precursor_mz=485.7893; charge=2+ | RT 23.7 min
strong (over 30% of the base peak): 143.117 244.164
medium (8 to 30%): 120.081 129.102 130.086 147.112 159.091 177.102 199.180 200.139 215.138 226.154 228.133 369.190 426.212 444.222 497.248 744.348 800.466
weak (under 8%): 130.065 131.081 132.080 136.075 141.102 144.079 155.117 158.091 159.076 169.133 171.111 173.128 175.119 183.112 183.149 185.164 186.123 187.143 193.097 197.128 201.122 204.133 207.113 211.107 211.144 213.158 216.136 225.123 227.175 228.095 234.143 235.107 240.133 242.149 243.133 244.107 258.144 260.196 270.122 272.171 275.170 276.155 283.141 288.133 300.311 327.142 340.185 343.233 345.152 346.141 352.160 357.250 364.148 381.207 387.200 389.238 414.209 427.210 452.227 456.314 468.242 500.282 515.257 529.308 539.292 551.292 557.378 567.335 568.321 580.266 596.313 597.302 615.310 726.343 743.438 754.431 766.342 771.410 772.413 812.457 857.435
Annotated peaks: 147.112 [y1] | 244.164 [y2] | 357.250 [y3] | 456.314 [y4] | 743.438 [y6] | 800.466 [y7] | 171.111 [b1] | 228.133 [b2] | 414.209 [b3] | 515.257 [b4] | 129.102 [y1-H2O] | 130.086 [y1-NH3] | 226.154 [y2-H2O] | 497.248 [b4-H2O] | 596.313 [b5-H2O] | 143.117 [a1] | 200.139 [a2] | 173.128 [internal TV-CO] | 183.112 [internal TV-H2O] | 183.149 [internal IP-CO] | 185.164 [internal VI-CO] | 201.122 [internal TV] | 211.144 [internal IP] | 213.158 [internal VI] | 244.107 [internal GW] | 270.122 [internal WT-H2O] | 288.133 [internal WT] | 327.142 [internal GWT-H2O] | 345.152 [internal GWT] | 369.190 [internal WTV-H2O] | 387.200 [internal WTV] | 444.222 [internal GWTV] | 500.282 [internal WTVI] | 159.091 [imm. W]
First choice: (cam)-LGWTVIPK
ID confidence: probable, 90%
Backbone bonds with an ion: 7 of 7 | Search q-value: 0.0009 | Organism: Arabidopsis thaliana

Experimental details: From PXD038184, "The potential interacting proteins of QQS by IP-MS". The analysed material came from Arabidopsis thaliana. Digestion was done with trypsin. Acquisition details: instrument LTQ, fragmentation HCD.